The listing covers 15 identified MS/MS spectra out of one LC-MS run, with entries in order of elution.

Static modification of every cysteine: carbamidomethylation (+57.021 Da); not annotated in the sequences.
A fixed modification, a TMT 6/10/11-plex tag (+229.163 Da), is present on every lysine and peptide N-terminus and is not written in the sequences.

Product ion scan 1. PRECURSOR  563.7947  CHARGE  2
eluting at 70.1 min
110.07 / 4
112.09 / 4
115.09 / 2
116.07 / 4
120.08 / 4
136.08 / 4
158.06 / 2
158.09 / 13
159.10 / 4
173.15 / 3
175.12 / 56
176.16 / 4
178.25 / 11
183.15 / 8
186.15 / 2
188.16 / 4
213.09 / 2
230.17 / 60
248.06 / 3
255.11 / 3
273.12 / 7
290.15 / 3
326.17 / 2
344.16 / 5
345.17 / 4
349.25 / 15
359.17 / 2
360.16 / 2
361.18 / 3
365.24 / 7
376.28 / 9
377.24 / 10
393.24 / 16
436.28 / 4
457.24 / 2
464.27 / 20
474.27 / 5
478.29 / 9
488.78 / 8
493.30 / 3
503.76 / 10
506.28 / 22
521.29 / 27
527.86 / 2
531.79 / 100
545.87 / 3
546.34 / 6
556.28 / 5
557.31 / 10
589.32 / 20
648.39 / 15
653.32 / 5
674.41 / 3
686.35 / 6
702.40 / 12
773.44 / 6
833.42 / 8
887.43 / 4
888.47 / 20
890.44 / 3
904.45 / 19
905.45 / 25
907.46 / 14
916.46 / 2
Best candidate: FEM(ox)IADR
Confidence: confident
Fragment matches: 531.79 = precursor-CH4SO 2+, 230.17 = intact tag, 175.12 = y1, 506.28 = b2, 888.47 = b6-CH4SO, 589.32 = b3-CH4SO, 349.25 = a1, 158.09 = y1-NH3, 702.40 = b4-CH4SO, 557.31 = y5-CH4SO, 377.24 = b1, 478.29 = a2, 273.12 = y2-NH3, 773.44 = b5-CH4SO, 686.35 = y6-CH4SO, 344.16 = y3-NH3, 474.27 = y4, 653.32 = b3, 120.08 = imm. F, 112.09 = imm. R-NH3, 361.18 = y3, 290.15 = y2, 457.24 = y4-NH3

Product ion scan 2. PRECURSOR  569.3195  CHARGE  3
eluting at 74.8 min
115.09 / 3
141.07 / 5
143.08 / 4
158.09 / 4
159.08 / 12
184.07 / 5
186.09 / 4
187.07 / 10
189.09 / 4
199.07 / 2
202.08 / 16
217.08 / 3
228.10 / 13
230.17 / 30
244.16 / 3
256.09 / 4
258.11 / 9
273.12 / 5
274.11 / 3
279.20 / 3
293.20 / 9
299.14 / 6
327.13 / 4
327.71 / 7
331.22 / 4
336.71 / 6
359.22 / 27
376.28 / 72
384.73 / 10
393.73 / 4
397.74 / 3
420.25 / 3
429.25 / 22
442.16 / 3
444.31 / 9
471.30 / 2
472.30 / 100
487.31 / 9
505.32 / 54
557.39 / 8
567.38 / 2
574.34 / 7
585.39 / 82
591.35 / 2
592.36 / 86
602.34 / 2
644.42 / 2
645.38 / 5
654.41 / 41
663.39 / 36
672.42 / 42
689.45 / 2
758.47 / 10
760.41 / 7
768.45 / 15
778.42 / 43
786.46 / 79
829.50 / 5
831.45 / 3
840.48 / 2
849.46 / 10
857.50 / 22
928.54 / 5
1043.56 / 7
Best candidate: ELISNAADASEK
Confidence: confident
Fragment matches: 472.30 = b2, 592.36 = y3, 585.39 = b3, 786.46 = b5, 376.28 = y1, 505.32 = y2, 778.42 = y5, 672.42 = b4, 654.41 = b4-H2O, 663.39 = y4, 230.17 = intact tag, 359.22 = b1, 857.50 = b6, 202.08 = SN internal, 768.45 = b5-H2O, 159.08 = AS internal, 187.07 = AD internal, 849.46 = y6, 758.47 = a5, 258.11 = AAD internal, 444.31 = a2, 487.31 = y2-H2O, 557.39 = a3, 760.41 = y5-H2O, 1043.56 = b8, 574.34 = y3-H2O, 184.07 = SN-H2O internal, 645.38 = y4-H2O, 273.12 = SNA internal, 829.50 = a6, 928.54 = b7, 141.07 = AS-H2O internal, 256.09 = DAS-H2O internal, 331.22 = a1, 143.08 = AA internal, 186.09 = NA internal, 189.09 = SE-CO internal, 158.09 = NA-CO internal, 217.08 = SE internal, 244.16 = y2-H2O 2+, 274.11 = DAS internal, 831.45 = y6-H2O, 115.09 = AA-CO internal, 644.42 = a4, 840.48 = b6-NH3, 199.07 = SE-H2O internal, 567.38 = b3-H2O

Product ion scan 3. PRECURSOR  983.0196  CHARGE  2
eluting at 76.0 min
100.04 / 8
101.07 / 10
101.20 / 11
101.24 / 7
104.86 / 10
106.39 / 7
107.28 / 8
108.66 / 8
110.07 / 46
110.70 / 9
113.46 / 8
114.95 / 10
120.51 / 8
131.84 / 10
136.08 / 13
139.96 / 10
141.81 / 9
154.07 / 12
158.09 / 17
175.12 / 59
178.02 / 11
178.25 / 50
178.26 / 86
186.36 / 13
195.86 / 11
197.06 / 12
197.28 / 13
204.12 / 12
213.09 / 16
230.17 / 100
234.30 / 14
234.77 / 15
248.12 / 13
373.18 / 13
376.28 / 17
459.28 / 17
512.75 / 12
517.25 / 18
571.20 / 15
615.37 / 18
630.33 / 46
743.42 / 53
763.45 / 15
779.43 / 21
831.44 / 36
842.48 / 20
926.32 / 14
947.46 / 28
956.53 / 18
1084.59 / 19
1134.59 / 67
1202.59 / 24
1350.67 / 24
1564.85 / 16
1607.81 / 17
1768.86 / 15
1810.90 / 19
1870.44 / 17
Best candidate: QTGVTDANGEAQILYR
Confidence: probable
Fragment matches: 230.17 = intact tag, 1134.59 = y10, 175.12 = y1, 831.44 = b6, 1202.59 = b10, 1350.67 = y12, 615.37 = b4, 459.28 = b2, 1607.81 = y15, 158.09 = y1-NH3, 763.45 = y6, 136.08 = imm. Y, 101.07 = imm. Q

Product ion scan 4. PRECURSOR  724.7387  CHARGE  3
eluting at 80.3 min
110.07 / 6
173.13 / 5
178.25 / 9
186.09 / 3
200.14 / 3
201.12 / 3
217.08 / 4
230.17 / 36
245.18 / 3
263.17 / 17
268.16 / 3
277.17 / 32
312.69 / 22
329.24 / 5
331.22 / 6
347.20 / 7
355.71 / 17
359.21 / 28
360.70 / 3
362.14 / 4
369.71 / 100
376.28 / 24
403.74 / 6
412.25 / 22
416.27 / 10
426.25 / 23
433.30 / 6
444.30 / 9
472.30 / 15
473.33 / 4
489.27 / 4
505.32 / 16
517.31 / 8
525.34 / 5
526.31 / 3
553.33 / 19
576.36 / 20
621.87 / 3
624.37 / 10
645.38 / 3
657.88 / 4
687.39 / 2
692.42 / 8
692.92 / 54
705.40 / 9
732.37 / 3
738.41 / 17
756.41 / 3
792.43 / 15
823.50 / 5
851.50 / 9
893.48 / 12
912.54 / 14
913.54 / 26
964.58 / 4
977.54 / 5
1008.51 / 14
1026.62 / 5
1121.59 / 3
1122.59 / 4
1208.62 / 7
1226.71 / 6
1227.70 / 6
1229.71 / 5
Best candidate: VSHANILSIDTSEAEK
Confidence: confident
Fragment matches: 369.71 = b5 2+, 230.17 = intact tag, 277.17 = b3 2+, 376.28 = y1, 426.25 = b6 2+, 412.25 = ANIL internal, 312.69 = b4 2+, 576.36 = y3, 553.33 = b3, 738.41 = b5, 505.32 = y2, 792.43 = y5, 1008.51 = y7, 893.48 = y6, 416.27 = b2, 624.37 = b4, 705.40 = y4, 851.50 = b6, 517.31 = b8-H2O 2+, 1208.62 = y9, 110.07 = imm. H, 329.24 = b1, 173.13 = LS-CO internal, 823.50 = a6, 525.34 = a3, 964.58 = b7, 1122.59 = y8 iso1, 217.08 = DT internal, 1121.59 = y8, 268.16 = b3-H2O 2+, 526.31 = b8 2+, 201.12 = LS internal, 360.70 = b5-H2O 2+, 186.09 = AN internal, 687.39 = y4-H2O

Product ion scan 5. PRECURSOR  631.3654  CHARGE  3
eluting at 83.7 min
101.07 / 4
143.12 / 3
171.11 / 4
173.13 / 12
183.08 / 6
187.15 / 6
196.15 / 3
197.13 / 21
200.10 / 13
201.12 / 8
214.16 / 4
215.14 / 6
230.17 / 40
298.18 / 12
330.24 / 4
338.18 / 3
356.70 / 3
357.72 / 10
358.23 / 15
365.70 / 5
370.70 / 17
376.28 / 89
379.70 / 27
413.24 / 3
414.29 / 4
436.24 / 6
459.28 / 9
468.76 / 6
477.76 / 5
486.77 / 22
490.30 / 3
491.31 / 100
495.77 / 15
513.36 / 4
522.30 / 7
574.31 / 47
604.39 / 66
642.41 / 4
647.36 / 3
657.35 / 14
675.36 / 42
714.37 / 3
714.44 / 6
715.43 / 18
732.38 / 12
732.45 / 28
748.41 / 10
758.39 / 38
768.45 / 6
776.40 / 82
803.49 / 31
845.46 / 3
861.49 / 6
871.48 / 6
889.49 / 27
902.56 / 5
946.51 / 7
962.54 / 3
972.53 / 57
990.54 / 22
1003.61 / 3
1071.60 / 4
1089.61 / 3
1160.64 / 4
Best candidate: QTDTTLTVAQLDK
Confidence: confident
Fragment matches: 491.31 = y2, 376.28 = y1, 776.40 = b5, 604.39 = y3, 972.53 = b7-H2O, 574.31 = b3, 675.36 = b4, 230.17 = intact tag, 758.39 = b5-H2O, 803.49 = y5, 732.45 = y4, 889.49 = b6, 990.54 = b7, 197.13 = TL-H2O internal, 715.43 = y4-NH3, 358.23 = b1, 657.35 = b4-H2O, 200.10 = AQ internal, 173.13 = TV-CO internal, 748.41 = a5, 357.72 = y4-H2O 2+, 459.28 = b2, 201.12 = TV internal, 861.49 = a6, 871.48 = b6-H2O, 187.15 = TL-CO internal, 215.14 = TL internal, 714.44 = y4-H2O, 902.56 = y6, 101.07 = imm. Q, 1071.60 = b8-H2O, 330.24 = a1, 171.11 = VA internal, 1160.64 = b9, 143.12 = VA-CO internal, 647.36 = a4, 1089.61 = b8, 962.54 = a7, 1003.61 = y7

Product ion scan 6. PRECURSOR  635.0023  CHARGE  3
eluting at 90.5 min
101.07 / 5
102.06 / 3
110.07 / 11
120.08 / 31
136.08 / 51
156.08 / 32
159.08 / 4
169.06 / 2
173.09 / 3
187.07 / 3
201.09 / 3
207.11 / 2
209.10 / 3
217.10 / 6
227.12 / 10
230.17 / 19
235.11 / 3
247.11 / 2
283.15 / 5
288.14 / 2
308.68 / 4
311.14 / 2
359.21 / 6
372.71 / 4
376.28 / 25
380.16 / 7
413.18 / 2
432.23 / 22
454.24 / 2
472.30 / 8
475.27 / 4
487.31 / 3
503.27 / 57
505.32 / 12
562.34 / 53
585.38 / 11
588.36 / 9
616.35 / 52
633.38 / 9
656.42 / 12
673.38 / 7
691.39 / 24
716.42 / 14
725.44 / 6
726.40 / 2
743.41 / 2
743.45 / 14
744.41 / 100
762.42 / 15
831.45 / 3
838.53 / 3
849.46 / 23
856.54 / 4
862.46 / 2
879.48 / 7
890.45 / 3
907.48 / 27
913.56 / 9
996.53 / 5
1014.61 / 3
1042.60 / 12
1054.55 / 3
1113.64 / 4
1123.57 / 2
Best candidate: SDALQYFSAEGEK
Confidence: confident
Fragment matches: 744.41 = b5, 503.27 = b3, 562.34 = y3, 616.35 = b4, 136.08 = imm. Y, 120.08 = imm. F, 907.48 = b6, 376.28 = y1, 691.39 = y4, 849.46 = y6, 432.23 = b2, 230.17 = intact tag, 762.42 = y5, 716.42 = a5, 505.32 = y2, 588.36 = a4, 673.38 = y4-H2O, 879.48 = a6, 217.10 = FS-H2O internal, 283.15 = YF-CO internal, 996.53 = y7, 101.07 = imm. Q, 159.08 = SA internal, 475.27 = a3, 372.71 = y5-H2O 2+, 201.09 = AE internal, 831.45 = y6-H2O, 235.11 = FS internal, 487.31 = y2-H2O, 102.06 = imm. E, 173.09 = AE-CO internal, 890.45 = b6-NH3, 1054.55 = b7, 187.07 = DA internal, 1123.57 = b8-H2O, 726.40 = b5-H2O, 207.11 = FS-CO internal, 311.14 = YF internal

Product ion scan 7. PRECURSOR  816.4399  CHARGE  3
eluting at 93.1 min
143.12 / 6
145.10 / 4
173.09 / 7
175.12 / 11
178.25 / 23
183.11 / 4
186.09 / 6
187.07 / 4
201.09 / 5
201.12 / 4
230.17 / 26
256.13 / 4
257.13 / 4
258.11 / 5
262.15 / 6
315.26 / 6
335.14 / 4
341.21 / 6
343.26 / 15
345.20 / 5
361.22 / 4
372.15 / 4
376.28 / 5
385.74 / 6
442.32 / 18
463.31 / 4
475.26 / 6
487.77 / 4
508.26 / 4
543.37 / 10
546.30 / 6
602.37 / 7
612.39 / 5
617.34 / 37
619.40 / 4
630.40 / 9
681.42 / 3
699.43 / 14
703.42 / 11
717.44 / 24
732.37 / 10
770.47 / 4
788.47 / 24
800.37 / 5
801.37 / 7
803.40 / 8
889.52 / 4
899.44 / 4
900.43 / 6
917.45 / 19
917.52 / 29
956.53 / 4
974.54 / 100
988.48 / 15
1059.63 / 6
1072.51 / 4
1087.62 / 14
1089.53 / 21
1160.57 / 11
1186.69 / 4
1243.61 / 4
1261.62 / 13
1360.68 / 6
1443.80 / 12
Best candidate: IVTSSAEGIVTATANADAANVSR
Confidence: confident
Fragment matches: 974.54 = b8, 617.34 = y6, 917.52 = b7, 230.17 = intact tag, 717.44 = b5, 788.47 = b6, 1089.53 = y11, 917.45 = y9, 442.32 = b2, 343.26 = b1, 988.48 = y10, 699.43 = b5-H2O, 1087.62 = b9, 1261.62 = y13, 1160.57 = y12, 175.12 = y1, 543.37 = b3, 732.37 = y7, 630.40 = b4, 803.40 = y8, 173.09 = TA internal, 1360.68 = y14, 262.15 = y2, 1059.63 = a9, 546.30 = y5, 315.26 = a1, 186.09 = AN internal, 475.26 = y4, 258.11 = AEG internal, 612.39 = b4-H2O, 201.09 = AE internal, 201.12 = VT internal, 372.15 = ANAD internal, 145.10 = TA-CO internal, 1243.61 = y13-H2O, 899.44 = y9-H2O, 770.47 = b6-H2O, 257.13 = ANA internal, 889.52 = a7, 1186.69 = b10, 361.22 = y3, 956.53 = b8-H2O, 1072.51 = y11-NH3, 187.07 = EG internal, 183.11 = VT-H2O internal

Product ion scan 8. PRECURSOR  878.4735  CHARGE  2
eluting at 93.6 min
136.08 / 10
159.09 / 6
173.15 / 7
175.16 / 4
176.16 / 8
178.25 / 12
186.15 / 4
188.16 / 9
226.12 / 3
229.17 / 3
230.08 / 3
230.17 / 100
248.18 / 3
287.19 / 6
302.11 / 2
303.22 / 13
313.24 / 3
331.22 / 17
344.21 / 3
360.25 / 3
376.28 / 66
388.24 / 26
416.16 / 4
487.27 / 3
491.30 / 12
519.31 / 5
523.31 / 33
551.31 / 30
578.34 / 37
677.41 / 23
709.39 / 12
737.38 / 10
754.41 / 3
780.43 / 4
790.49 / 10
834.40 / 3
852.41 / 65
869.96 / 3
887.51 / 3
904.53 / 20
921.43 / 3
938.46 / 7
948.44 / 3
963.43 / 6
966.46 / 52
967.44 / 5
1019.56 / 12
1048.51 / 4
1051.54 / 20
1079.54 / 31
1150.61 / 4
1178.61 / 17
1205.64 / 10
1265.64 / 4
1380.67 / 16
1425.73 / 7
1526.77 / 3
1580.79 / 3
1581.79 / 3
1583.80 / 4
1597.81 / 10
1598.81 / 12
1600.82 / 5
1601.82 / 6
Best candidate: TGYWDNLVSDK
Confidence: confident
Fragment matches: 230.17 = intact tag, 376.28 = y1, 852.41 = b5, 966.46 = b6, 578.34 = y3, 523.31 = a3, 1079.54 = b7, 551.31 = b3, 388.24 = b2, 677.41 = y4, 1051.54 = a7, 904.53 = y6, 1178.61 = b8, 331.22 = b1, 1380.67 = b10, 303.22 = a1, 491.30 = y2, 709.39 = a4, 1019.56 = y7, 737.38 = b4, 136.08 = imm. Y, 1205.64 = y8, 790.49 = y5, 938.46 = a6, 1425.73 = y10, 159.09 = imm. W, 1150.61 = a8, 1265.64 = b9, 416.16 = WDN internal, 230.08 = DN internal, 360.25 = a2, 887.51 = y6-NH3, 834.40 = b5-H2O, 869.96 = precursor-NH3 2+, 948.44 = b6-H2O, 302.11 = WD internal

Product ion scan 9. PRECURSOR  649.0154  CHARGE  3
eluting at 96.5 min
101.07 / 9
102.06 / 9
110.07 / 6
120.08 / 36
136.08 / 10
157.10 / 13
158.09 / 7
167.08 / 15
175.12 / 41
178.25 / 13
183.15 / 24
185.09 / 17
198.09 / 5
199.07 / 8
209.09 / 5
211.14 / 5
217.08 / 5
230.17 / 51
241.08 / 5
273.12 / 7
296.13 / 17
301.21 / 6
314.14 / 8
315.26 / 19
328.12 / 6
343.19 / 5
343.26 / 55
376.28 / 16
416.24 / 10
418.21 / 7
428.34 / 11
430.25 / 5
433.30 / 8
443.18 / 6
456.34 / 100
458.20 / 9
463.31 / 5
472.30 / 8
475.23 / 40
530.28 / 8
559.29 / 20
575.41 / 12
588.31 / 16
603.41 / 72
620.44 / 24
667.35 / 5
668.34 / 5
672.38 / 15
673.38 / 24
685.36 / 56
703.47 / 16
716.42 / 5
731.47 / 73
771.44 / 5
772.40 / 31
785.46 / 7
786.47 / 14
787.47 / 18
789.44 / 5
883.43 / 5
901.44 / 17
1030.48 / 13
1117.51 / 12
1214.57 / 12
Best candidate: LIFQPSEESPIGGADR
Confidence: confident
Fragment matches: 456.34 = b2, 731.47 = b4, 603.41 = b3, 685.36 = y7, 343.26 = b1, 230.17 = intact tag, 175.12 = y1, 475.23 = y5, 120.08 = imm. F, 772.40 = y8, 183.15 = PI-CO internal, 315.26 = a1, 296.13 = PSE-H2O internal, 901.44 = y9, 185.09 = PS internal, 703.47 = a4, 588.31 = y6, 167.08 = PS-H2O internal, 1030.48 = y10, 157.10 = PS-CO internal, 1214.57 = y12, 1117.51 = y11, 575.41 = a3, 428.34 = a2, 101.07 = imm. Q, 458.20 = y5-NH3, 102.06 = imm. E, 314.14 = PSE internal, 199.07 = SE-H2O internal, 273.12 = y2-NH3, 418.21 = y4, 158.09 = y1-NH3, 443.18 = PSEE internal, 668.34 = y7-NH3, 217.08 = SE internal, 211.14 = PI internal, 343.19 = y7 2+, 667.35 = y7-H2O, 883.43 = y9-H2O

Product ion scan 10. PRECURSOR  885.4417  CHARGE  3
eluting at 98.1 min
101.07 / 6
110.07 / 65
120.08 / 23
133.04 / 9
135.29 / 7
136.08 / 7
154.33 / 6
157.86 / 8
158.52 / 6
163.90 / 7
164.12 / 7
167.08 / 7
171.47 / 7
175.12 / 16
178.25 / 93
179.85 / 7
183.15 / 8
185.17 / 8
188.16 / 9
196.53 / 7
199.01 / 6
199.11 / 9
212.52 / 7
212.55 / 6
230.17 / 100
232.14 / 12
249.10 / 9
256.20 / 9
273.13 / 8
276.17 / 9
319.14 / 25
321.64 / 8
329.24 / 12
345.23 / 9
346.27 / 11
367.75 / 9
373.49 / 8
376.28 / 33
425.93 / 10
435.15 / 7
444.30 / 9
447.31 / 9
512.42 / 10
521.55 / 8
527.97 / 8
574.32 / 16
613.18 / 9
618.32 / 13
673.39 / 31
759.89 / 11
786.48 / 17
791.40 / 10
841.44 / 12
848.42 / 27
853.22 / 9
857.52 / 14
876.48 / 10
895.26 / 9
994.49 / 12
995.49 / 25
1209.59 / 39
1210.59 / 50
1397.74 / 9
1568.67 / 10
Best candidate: CALVIACPTGEEYLTEGTVEGR
Confidence: probable
Fragment matches: 230.17 = intact tag, 673.39 = b4, 848.42 = y8, 786.48 = b5, 175.12 = y1, 574.32 = b3, 857.52 = b6, 618.32 = y6, 232.14 = y2, 133.04 = imm. C(cam), 136.08 = imm. Y

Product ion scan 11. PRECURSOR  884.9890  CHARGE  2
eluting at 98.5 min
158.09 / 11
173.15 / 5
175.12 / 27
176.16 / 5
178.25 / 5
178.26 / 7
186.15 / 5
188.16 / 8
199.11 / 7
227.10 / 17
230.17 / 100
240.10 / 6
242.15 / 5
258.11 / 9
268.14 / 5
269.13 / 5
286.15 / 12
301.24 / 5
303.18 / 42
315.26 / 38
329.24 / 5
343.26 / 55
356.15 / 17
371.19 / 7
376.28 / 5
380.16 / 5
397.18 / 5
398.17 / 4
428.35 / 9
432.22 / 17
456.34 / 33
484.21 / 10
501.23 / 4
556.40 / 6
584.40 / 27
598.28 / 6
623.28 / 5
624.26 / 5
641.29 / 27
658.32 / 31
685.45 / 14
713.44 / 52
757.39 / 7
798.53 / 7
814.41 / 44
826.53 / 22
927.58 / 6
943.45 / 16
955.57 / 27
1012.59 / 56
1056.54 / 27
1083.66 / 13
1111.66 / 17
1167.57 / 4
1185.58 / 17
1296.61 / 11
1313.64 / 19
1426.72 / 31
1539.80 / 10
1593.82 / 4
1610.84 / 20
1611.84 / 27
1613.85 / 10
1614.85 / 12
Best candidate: LLQELEGVPEEQR
Confidence: confident
Fragment matches: 230.17 = intact tag, 1012.59 = b7, 343.26 = b1, 713.44 = b4, 814.41 = y7, 303.18 = y2, 315.26 = a1, 456.34 = b2, 658.32 = y5, 1426.72 = y12, 584.40 = b3, 955.57 = b6, 641.29 = y5-NH3, 175.12 = y1, 1056.54 = y9, 826.53 = b5, 1313.64 = y11, 432.22 = y3, 1111.66 = b8, 1185.58 = y10, 227.10 = PE internal, 356.15 = PEE internal, 943.45 = y8, 685.45 = a4, 1083.66 = a8, 286.15 = y2-NH3, 158.09 = y1-NH3, 1296.61 = y11-NH3, 484.21 = PEEQ internal, 428.35 = a2, 258.11 = QE internal, 757.39 = y6, 371.19 = LQE internal, 199.11 = PE-CO internal, 798.53 = a5, 556.40 = a3, 240.10 = QE-H2O internal, 927.58 = a6, 242.15 = LQ internal, 1167.57 = y10-H2O

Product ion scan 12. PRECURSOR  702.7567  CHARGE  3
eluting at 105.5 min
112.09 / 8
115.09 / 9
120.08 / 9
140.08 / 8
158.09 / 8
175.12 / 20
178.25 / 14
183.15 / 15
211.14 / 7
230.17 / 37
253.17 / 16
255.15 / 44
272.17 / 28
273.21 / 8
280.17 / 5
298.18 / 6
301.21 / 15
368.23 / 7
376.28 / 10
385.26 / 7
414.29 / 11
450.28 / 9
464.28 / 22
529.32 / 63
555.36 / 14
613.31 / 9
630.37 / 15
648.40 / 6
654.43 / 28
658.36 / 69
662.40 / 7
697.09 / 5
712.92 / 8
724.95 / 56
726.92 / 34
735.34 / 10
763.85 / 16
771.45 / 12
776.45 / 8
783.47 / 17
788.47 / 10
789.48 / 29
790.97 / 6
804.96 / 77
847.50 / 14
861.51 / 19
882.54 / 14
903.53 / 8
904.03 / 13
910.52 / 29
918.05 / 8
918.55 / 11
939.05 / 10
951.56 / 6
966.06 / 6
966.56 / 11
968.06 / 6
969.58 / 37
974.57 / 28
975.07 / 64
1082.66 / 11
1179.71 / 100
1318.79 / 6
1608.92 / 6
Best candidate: ALDEIRPISVEVGILPR
Confidence: confident
Fragment matches: 1179.71 = y11, 804.96 = b13 2+, 658.36 = b4, 529.32 = b3, 724.95 = y13 2+, 255.15 = y2-NH3, 230.17 = intact tag, 969.58 = y9, 726.92 = b11 2+, 789.48 = y14 2+, 910.52 = b6-NH3, 654.43 = y6, 272.17 = y2, 464.28 = b6 2+, 175.12 = y1, 861.51 = b14 2+, 783.47 = y7, 630.37 = a4, 301.21 = b1, 183.15 = PI-CO internal, 555.36 = y5, 882.54 = y8, 904.03 = y16 2+ iso1, 771.45 = b5, 918.55 = b15 2+ iso1, 1082.66 = y10, 414.29 = b2, 158.09 = y1-NH3, 776.45 = b12 2+, 112.09 = imm. R-NH3, 273.21 = a1, 918.05 = b15 2+, 903.53 = y16 2+, 662.40 = b10 2+, 368.23 = y3-NH3, 211.14 = PI internal, 385.26 = y3, 1608.92 = b13, 298.18 = PIS internal, 1318.79 = y12-NH3, 951.56 = y9-H2O, 280.17 = PIS-H2O internal, 697.09 = precursor-NH3 3+

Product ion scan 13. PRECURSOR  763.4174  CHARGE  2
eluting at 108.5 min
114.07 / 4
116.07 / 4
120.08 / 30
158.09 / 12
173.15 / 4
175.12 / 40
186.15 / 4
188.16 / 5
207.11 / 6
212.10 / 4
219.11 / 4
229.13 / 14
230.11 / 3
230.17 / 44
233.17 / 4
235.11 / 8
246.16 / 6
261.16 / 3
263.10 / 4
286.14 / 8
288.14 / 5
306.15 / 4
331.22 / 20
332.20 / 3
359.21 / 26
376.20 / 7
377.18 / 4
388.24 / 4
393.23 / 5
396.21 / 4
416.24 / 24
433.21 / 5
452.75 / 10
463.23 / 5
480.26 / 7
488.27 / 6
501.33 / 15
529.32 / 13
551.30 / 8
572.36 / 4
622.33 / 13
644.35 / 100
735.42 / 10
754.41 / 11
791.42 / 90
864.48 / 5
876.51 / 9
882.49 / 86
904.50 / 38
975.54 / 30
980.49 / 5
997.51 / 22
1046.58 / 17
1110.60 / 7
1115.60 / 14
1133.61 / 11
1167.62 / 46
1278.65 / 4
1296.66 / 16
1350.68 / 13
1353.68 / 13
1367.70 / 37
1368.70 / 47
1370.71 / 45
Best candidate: EGIDFIAASFAR
Confidence: confident
Fragment matches: 644.35 = b4, 791.42 = b5, 882.49 = y8, 1167.62 = y11, 230.17 = intact tag, 175.12 = y1, 904.50 = b6, 120.08 = imm. F, 975.54 = b7, 359.21 = b1, 416.24 = b2, 997.51 = y9, 331.22 = a1, 1046.58 = b8, 501.33 = a3, 1115.60 = b9-H2O, 229.13 = y2-NH3, 529.32 = b3, 622.33 = y6, 158.09 = y1-NH3, 1133.61 = b9, 754.41 = precursor-H2O 2+, 735.42 = y7, 876.51 = a6, 235.11 = SF internal, 551.30 = y5, 286.14 = GID internal, 1110.60 = y10, 376.20 = y3-NH3, 480.26 = y4, 246.16 = y2, 207.11 = SF-CO internal, 393.23 = y3, 980.49 = y9-NH3, 463.23 = y4-NH3, 288.14 = ASF-H2O internal, 433.21 = GIDF internal, 864.48 = y8-H2O, 212.10 = AAS-H2O internal, 263.10 = DF internal, 233.17 = FI-CO internal, 306.15 = ASF internal, 219.11 = FA internal, 388.24 = a2, 377.18 = AASF internal, 261.16 = FI internal, 230.11 = AAS internal, 332.20 = FIA internal

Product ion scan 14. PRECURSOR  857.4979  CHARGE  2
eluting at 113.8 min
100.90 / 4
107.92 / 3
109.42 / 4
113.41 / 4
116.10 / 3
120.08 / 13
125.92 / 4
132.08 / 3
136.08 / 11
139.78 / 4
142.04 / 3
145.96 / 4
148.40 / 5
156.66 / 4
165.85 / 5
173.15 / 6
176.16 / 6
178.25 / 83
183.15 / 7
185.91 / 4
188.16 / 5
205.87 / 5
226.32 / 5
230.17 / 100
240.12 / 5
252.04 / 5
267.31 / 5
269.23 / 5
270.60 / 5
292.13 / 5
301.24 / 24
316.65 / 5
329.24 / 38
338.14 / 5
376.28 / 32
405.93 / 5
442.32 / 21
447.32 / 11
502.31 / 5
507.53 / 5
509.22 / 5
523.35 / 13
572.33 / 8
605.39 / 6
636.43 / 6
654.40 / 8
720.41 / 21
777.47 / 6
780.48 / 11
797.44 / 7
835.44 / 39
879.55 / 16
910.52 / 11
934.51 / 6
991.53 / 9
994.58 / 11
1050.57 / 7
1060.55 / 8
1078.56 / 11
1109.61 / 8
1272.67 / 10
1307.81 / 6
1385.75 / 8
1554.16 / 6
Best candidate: VLYDDVGSLFK
Confidence: confident
Fragment matches: 230.17 = intact tag, 835.44 = b5, 329.24 = b1, 376.28 = y1, 301.24 = a1, 442.32 = b2, 720.41 = b4, 879.55 = y6, 120.08 = imm. F, 523.35 = y2, 1078.56 = b8, 994.58 = y7, 136.08 = imm. Y, 780.48 = y5, 1272.67 = y9, 991.53 = b7, 1060.55 = b8-H2O, 1109.61 = y8, 1385.75 = y10, 1050.57 = a8, 605.39 = b3, 636.43 = y3, 934.51 = b6

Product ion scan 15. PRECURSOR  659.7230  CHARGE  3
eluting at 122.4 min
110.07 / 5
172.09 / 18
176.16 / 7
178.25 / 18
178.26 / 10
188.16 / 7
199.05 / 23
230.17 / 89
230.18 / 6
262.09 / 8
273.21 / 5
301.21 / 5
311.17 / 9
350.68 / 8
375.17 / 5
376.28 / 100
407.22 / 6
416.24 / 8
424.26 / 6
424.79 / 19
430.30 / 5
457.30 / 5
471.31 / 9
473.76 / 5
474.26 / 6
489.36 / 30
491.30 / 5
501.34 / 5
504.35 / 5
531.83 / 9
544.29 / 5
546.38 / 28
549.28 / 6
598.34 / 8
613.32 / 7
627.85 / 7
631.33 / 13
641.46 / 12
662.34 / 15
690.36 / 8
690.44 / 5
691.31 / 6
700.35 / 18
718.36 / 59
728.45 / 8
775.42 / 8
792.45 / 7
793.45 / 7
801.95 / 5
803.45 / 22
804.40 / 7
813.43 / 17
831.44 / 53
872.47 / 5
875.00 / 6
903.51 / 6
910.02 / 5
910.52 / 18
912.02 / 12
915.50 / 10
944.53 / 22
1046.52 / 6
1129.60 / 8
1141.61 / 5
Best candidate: AGITIDDVDKDK
Confidence: confident
Fragment matches: 376.28 = y1, 230.17 = intact tag, 424.79 = y3 2+, 915.50 = b7, 531.83 = y5 2+, 471.31 = b3, 1129.60 = b9, 491.30 = y2, 273.21 = a1, 801.95 = y10-NH3 2+, 301.21 = b1

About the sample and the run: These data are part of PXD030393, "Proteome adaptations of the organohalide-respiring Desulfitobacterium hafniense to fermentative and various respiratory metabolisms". The sample was prepared from Desulfitobacterium hafniense DCB-2. Conditions of this sample: strain: DCB-2; material: cells; extract: OFF-Gel peptide fraction; fraction: 01. The enzyme used for digestion was trypsin. Data were collected with HCD fragmentation on Orbitrap Fusion Lumos.